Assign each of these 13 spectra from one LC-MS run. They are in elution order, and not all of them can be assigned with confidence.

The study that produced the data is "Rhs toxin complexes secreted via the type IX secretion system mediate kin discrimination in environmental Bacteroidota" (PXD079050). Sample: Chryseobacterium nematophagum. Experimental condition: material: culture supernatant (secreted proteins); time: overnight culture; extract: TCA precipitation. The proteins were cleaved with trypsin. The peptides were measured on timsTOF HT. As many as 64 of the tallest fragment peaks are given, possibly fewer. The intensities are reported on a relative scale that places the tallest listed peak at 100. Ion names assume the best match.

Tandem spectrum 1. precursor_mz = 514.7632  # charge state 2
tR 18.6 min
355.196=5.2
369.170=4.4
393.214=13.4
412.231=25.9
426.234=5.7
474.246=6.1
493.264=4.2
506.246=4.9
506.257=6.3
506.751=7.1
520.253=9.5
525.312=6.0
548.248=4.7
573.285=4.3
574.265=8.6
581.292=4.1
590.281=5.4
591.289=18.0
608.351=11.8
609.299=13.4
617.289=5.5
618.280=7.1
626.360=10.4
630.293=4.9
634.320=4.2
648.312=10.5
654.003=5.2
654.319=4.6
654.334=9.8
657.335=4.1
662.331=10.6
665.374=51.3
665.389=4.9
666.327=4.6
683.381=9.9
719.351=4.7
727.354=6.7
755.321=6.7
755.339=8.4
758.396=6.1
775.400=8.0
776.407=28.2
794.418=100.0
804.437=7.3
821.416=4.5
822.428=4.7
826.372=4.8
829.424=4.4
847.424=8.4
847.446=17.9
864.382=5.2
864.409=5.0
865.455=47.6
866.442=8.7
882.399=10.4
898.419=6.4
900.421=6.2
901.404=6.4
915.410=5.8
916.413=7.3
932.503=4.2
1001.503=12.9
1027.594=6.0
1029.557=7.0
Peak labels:
412.231: y(4)
506.246: precursor-NH3++
525.312: y(5)
608.351: y(6)
617.289: b(6)
665.374: y(7)
776.407: y(8)-H2O
794.418: y(8)
847.446: y(9)-H2O
864.409: b(9)-H2O
865.455: y(9)
882.399: b(9)
What it could be:
  YAEGT[Dehydrated]IHAGK [low, 55%]
  YAE[Dehydrated]GTIHAGK [very low, 30%]

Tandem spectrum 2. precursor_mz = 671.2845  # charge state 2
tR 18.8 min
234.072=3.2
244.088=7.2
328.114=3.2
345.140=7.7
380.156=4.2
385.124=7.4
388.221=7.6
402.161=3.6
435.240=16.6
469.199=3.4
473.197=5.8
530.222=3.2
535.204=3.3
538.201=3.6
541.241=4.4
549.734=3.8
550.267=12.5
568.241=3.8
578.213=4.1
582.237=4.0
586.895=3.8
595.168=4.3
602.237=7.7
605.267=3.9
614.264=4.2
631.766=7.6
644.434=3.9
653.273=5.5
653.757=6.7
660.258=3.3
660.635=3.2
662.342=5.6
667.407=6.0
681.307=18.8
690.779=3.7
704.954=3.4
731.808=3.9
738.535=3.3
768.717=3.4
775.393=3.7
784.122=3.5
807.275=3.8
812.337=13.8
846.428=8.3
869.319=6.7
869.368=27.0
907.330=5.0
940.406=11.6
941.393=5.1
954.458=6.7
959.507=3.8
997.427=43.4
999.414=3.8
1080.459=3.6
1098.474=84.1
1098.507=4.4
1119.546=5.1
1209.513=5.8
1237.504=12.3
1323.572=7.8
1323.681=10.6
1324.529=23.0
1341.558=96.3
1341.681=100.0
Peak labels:
328.114: b(3)-NH3
345.140: b(3)
402.161: b(4)
435.240: y(3)
473.197: b(5)
530.222: b(6)
535.204: internal MDC[Carbamidomethyl]K
549.734: y(10)++
550.267: y(4)
605.267: y(11)-H2O++
614.264: y(11)++
681.307: y(5)
812.337: y(6)
869.368: y(7)
907.330: b(9)
940.406: y(8)
997.427: y(9)
1080.459: y(10)-H2O
1098.474: y(10)
1209.513: y(11)-H2O
1341.558: precursor
What it could be:
  NQ[Deamidated]TGAGMMDC[Carbamidomethyl]KK [high, 95%]
Mods: deamidation on Q2 and carbamidomethylation on C10

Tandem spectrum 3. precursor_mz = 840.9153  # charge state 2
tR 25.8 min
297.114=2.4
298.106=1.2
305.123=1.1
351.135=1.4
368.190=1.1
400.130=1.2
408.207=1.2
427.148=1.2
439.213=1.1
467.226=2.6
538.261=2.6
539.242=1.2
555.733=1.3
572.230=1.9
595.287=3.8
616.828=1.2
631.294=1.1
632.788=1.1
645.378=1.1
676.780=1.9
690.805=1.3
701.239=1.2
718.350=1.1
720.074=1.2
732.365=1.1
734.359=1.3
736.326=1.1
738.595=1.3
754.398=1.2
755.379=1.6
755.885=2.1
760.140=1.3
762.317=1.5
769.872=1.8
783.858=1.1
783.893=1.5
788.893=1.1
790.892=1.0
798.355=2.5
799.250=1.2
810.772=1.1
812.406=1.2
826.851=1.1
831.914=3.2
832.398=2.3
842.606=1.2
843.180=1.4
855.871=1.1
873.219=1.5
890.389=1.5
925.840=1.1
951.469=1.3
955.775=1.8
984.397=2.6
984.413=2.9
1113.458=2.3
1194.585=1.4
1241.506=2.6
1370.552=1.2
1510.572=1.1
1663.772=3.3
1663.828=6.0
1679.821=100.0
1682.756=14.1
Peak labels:
368.190: b(4)-H2O
467.226: y(8)-H2O++
595.287: y(5)
755.379: y(13)++
755.885: y(13)++ isotope
783.893: y(14)++
831.914: precursor-H2O++
832.398: precursor-NH3++
951.469: y(8)
1194.585: y(10)
What it could be:
  NGTITDKQ[Deamidated]NIEAGYR [low, 45%]
  NGTITDKQN[Deamidated]IEAGYR [very low, 10%]

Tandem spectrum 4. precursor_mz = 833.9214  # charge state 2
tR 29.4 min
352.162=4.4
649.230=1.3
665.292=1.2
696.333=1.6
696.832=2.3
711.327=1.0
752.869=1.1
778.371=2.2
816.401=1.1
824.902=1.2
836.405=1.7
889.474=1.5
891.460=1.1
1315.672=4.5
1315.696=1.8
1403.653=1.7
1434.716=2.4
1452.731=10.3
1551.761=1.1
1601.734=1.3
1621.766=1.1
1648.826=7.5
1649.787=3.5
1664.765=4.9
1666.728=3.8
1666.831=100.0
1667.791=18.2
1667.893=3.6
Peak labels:
352.162: b(3)
665.292: b(6)
711.327: b(13)++
778.371: b(7)
824.902: precursor-H2O++
889.474: y(8)
891.460: b(8)
1315.672: y(12)
1403.653: b(13)-H2O
1434.716: y(13)-H2O
1452.731: y(13)
1666.831: precursor
What it could be:
  VN[Deamidated]HPSEILEDGQTVK [high, 90%]
Mods: deamidation on N2
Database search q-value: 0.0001

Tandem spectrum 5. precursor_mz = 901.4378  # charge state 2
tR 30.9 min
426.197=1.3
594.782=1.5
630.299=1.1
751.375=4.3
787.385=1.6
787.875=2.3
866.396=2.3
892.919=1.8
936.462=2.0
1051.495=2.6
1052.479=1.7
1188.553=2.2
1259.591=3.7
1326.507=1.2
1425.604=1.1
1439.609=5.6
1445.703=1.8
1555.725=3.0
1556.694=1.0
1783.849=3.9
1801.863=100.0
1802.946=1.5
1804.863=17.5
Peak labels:
426.197: b(4)-H2O
594.782: y(10)++
630.299: y(11)++
751.375: b(7)
787.385: y(14)++
866.396: b(8)
892.919: precursor-NH3++
936.462: y(8)
1051.495: y(9)
1188.553: y(10)
1259.591: y(11)
1439.609: b(13)-H2O
1445.703: y(13)
1555.725: y(14)-H2O
1556.694: b(14)
1801.863: precursor
What it could be:
  IDQSVAHN[Deamidated]GC[Carbamidomethyl]C[Carbamidomethyl]LTVVK [high, 90%]
Mods: deamidation on N8, carbamidomethylation on C10 and carbamidomethylation on C11
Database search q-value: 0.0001

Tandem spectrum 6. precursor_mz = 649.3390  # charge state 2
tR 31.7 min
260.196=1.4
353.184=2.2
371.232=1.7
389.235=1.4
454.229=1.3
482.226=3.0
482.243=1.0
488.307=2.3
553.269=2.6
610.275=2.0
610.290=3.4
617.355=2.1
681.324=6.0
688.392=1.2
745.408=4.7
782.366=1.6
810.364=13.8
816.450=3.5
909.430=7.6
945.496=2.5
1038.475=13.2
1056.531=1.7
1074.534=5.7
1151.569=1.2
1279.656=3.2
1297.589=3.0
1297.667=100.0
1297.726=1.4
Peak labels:
260.196: y(2)
353.184: b(3)
371.232: y(3)-H2O
389.235: y(3)
454.229: a(4)
482.226: b(4)
488.307: y(4)
553.269: b(5)
610.290: b(6)
617.355: y(5)
681.324: b(7)
688.392: y(6)
745.408: y(7)
782.366: a(8)
810.364: b(8)
816.450: y(8)
909.430: b(9)
945.496: y(9)
1038.475: b(10)
1056.531: y(10)
1151.569: b(11)
1297.667: precursor
What it could be:
  QLE[Dehydrated]EAGAEVELK [low, 45%]

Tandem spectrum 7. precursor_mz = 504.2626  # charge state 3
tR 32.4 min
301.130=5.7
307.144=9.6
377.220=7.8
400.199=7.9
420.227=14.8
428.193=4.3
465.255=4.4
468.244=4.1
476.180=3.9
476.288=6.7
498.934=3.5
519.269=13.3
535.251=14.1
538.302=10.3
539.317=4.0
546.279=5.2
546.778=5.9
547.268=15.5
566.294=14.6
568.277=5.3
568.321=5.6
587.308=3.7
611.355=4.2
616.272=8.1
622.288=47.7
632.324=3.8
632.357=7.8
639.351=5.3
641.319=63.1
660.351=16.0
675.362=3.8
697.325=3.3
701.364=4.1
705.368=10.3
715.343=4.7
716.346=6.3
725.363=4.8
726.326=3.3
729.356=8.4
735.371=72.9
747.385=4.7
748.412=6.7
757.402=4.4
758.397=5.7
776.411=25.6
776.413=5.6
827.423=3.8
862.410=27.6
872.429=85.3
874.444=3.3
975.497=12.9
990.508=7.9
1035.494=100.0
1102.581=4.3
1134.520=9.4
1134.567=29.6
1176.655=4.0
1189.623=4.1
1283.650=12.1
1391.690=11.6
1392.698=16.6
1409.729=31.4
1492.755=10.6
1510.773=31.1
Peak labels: none made
What it could be: no reliable match

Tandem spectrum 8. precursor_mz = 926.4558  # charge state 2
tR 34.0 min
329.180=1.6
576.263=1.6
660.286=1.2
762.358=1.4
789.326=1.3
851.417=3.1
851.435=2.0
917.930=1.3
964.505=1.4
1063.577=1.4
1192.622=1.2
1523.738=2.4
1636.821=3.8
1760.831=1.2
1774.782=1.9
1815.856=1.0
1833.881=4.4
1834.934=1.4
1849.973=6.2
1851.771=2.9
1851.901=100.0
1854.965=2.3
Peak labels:
329.180: b(3)
576.263: y(5)
660.286: b(6)
762.358: y(13)++
789.326: b(7)
851.417: y(7)
917.930: precursor-NH3++
964.505: y(8)
1063.577: y(9)
1192.622: y(10)
1523.738: y(13)
1636.821: y(14)
1851.901: precursor
What it could be:
  TNISDEEVIFKEQN[Deamidated]GK [moderate, 65%]
  TNISDEEVIFKEQ[Deamidated]NGK [very low, 20%]

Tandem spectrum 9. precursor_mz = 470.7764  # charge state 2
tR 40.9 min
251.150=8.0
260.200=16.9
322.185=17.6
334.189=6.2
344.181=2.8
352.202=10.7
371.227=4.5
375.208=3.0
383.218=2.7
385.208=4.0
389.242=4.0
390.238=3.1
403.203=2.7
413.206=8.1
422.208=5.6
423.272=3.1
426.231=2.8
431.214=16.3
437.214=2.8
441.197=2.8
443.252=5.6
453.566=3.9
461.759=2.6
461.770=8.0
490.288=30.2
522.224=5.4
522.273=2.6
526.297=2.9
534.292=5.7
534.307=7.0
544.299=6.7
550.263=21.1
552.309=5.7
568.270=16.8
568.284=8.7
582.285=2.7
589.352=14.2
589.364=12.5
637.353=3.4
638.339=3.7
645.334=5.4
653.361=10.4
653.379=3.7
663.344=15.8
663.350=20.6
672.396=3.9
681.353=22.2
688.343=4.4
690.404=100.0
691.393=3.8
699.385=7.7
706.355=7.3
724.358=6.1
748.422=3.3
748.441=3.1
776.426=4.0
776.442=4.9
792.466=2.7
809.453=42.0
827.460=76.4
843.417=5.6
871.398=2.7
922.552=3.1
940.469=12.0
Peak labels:
251.150: b(2)
260.200: y(2)
334.189: b(3)-H2O
344.181: internal TEL
352.202: b(3)
371.227: y(3)-H2O
389.242: y(3)
431.214: internal TVTE
443.252: internal VTEL
461.770: precursor-H2O++
490.288: y(4)
534.307: b(5)-H2O
552.309: b(5)
589.352: y(5)
653.361: a(6)
663.344: b(6)-H2O
672.396: y(6)-H2O
681.353: b(6)
690.404: y(6)
776.426: b(7)-H2O
809.453: y(7)-H2O
827.460: y(7)
What it could be:
  IHTVTELK [very high, 99%]
Mods: none
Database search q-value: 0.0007

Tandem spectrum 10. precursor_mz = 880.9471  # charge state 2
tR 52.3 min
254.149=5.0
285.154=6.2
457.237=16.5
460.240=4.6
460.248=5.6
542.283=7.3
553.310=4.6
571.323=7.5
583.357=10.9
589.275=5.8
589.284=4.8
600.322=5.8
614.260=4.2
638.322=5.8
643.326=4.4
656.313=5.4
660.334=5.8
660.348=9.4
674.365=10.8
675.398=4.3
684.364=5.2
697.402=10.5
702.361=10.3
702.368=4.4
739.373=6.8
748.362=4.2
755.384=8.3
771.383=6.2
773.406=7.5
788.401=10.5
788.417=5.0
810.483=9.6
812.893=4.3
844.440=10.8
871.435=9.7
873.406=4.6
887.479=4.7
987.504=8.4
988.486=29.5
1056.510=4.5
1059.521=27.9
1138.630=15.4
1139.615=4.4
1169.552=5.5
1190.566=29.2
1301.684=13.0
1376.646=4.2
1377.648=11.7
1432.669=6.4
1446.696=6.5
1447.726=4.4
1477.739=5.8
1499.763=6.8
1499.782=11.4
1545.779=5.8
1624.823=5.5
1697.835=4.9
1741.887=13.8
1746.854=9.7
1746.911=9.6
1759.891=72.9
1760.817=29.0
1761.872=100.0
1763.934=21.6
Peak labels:
254.149: b(3)-H2O
457.237: y(4)-NH3
553.310: b(5)-H2O
571.323: b(5)
643.326: y(5)-NH3
660.348: y(5)
684.364: b(6)-H2O
702.361: b(6)
755.384: b(7)-H2O
771.383: y(6)-NH3
773.406: b(7)
788.401: y(6)
844.440: b(8)
988.486: y(8)
1059.521: y(9)
1190.566: y(10)
1376.646: y(11)
What it could be:
  IGTLWMAAQ[Deamidated]QWQQAK [high, 95%]
Mods: deamidation on Q9
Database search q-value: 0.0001

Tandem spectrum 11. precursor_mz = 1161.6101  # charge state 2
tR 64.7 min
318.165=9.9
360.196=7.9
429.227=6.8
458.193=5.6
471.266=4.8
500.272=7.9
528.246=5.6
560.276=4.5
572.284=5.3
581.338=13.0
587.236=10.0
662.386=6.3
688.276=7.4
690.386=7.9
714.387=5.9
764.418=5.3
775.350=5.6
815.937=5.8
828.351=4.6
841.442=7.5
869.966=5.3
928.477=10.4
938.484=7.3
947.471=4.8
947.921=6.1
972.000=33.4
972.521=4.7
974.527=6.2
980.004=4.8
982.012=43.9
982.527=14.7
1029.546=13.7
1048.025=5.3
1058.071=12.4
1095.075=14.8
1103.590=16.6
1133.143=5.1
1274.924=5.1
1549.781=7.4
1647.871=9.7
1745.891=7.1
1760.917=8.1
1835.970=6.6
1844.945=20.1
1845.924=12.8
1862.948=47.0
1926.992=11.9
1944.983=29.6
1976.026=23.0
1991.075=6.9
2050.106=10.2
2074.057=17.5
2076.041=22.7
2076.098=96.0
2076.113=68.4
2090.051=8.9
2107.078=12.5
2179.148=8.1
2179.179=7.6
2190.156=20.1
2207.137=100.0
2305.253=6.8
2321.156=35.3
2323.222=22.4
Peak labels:
360.196: y(3)
500.272: b(5)
841.442: b(8)
928.477: b(9)
982.012: b(19)++
1029.546: b(20)-H2O++
1095.075: b(21)-H2O++
1647.871: b(16)
1845.924: b(18)-H2O
2076.098: b(20)
2179.148: a(21)
2207.137: b(21)
What it could be:
  VTIADVNQSN[Deamidated]GVIHVVDTVLMP [moderate, 70%]

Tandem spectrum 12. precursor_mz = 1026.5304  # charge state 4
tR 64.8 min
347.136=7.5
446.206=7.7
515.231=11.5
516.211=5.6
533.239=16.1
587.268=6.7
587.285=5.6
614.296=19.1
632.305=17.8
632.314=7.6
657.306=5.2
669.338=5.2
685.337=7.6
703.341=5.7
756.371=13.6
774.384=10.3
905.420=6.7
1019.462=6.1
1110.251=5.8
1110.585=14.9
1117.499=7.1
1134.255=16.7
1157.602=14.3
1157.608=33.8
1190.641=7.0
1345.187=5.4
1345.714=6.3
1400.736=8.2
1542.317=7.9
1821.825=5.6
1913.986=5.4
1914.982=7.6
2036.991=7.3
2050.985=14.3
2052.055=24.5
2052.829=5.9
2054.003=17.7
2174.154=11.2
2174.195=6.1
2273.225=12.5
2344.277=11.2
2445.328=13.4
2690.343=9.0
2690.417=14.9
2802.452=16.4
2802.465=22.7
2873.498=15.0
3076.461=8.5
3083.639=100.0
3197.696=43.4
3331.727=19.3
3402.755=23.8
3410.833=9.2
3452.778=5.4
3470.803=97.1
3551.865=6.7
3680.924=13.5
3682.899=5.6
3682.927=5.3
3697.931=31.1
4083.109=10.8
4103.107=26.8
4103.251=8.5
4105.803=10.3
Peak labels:
347.136: internal SMQ
446.206: internal VSMQ
515.231: b(5)-H2O
516.211: b(5)-NH3
533.239: b(5)
614.296: b(6)-H2O
632.305: b(6)
685.337: b(7)-H2O
703.341: b(7)
756.371: b(8)-H2O
774.384: b(8)
905.420: b(9)
1019.462: b(10)
1110.251: y(29)+++
1110.585: y(29)+++ isotope
1157.602: y(31)+++
1190.641: y(32)+++
1345.187: y(23)++
1542.317: y(27)++
1914.982: y(34)++
2174.154: y(18)
2273.225: y(19)
2344.277: y(20)
2445.328: y(21)
2802.465: y(24)
2873.498: y(25)
3083.639: y(27)
3197.696: y(28)
3452.778: y(31)-H2O
3470.803: y(31)
3551.865: y(32)-H2O
3680.924: y(33)-NH3
3697.931: y(33)
What it could be:
  SVSMQVAAMNPIALDETAVSQETIDKELEIERELLTK as its M+1 isotope [high, 85%]
Mods: none

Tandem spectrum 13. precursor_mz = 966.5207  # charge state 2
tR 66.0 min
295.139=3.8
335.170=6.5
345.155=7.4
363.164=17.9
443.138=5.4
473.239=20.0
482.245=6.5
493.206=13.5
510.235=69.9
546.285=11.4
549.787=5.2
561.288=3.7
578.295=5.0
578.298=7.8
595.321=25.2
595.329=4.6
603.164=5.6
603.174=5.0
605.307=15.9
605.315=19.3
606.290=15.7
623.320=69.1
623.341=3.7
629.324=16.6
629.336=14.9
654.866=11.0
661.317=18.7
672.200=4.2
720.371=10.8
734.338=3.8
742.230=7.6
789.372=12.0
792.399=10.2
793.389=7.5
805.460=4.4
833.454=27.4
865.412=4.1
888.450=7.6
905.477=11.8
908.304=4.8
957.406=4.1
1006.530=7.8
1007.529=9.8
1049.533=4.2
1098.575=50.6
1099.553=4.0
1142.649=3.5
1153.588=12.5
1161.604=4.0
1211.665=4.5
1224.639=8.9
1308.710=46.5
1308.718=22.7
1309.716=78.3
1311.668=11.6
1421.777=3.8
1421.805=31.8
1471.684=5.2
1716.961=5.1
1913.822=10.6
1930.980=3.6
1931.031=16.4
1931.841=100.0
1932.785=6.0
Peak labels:
335.170: a(3)
345.155: b(3)-H2O
363.164: b(3)
493.206: b(4)-NH3
510.235: b(4)
546.285: y(5)
549.787: y(10)++
595.321: a(5)
605.307: b(5)-H2O
606.290: b(5)-NH3
623.320: b(5)
654.866: y(12)++
661.317: y(6)
720.371: b(6)
789.372: y(7)
805.460: a(7)
833.454: b(7)
888.450: y(8)
1098.575: y(10)
1142.649: b(10)
1211.665: y(11)
1308.718: y(12)
1309.716: y(12) isotope
1421.805: y(13)
1931.031: precursor
What it could be:
  NTFFLPIPLVQN[Deamidated]GNDLK as its M+1 isotope [high, 90%]
Mods: deamidation on N12